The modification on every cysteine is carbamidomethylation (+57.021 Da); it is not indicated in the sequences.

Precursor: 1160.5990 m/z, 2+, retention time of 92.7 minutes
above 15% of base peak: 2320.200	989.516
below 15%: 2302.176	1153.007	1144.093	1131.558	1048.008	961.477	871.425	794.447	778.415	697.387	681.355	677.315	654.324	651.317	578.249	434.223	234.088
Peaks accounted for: 2320.20 = precursor | 989.52 = y10 | 677.32 = b6 | 961.48 = b9 | 651.32 = y6 | 1131.56 = b11 | 578.25 = b5
Potential peptides:
* ELYDGVGQVGILSPAGLFAGNSR, probability 90%
Modified residues: none; Formula: C103H162N28O33; Calculated mass: 2319.1859 Da; Precursor error: -1.1 ppm; Intensity explained: 73%; Bond coverage: 6 of 22; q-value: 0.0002; Residues whose order the peaks leave open: E1-G5, G7-V9, G10-I11, L12-S13, P14-L17, F18-R23

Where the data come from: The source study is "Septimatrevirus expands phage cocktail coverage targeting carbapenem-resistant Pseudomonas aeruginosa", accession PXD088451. Proteins were subjected to digestion with trypsin. The spectra were recorded on timsTOF HT.